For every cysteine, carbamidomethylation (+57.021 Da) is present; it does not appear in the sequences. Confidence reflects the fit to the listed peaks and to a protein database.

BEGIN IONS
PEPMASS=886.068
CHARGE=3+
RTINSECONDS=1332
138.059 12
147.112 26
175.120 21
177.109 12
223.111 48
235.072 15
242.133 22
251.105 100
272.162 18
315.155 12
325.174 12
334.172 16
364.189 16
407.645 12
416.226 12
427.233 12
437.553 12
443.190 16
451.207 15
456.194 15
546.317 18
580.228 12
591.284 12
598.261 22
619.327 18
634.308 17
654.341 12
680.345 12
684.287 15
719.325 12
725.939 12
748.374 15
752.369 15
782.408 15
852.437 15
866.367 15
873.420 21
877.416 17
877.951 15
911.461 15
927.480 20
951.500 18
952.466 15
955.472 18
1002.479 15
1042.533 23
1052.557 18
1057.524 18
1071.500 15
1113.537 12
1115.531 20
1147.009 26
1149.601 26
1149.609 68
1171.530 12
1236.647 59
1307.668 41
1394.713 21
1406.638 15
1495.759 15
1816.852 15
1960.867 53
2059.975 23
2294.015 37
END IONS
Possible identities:
#1 SYLSM[Oxidation]VGSCCTSASPTVCFLKER: very strong, 99%
Formula: C110H178N30O38S4
Bonds covered: 12 of 22
Protein: Vitamin D-binding protein (GC, P02774)
Protein positions: 181-203
Precursor neutral mass: 2655.182 Da
Order not fixed by the main ion series: S1-Y2, S4-M5, V6-C10, C18-E22
Fragment matches: 175.120 = y1 | 223.111 = a2 | 251.105 = b2 | 364.189 = b3 | 598.261 = b5 | 654.341 = y11^2+ | 748.374 = y13^2+ | 852.437 = y6 | 951.500 = y7 | 1052.557 = y8 | 1147.009 = y20^2+ | 1149.609 = y9 | 1236.647 = y10 | 1307.668 = y11 | 1394.713 = y12 | 1495.759 = y13

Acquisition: The study's record names Homo sapiens and Trypanosoma cruzi cruzi. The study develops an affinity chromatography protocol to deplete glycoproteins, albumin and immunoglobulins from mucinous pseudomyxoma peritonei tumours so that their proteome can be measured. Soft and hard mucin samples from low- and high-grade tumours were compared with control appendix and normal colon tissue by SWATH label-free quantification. Digestion: trypsin. Instrument of acquisition: TripleTOF 6600.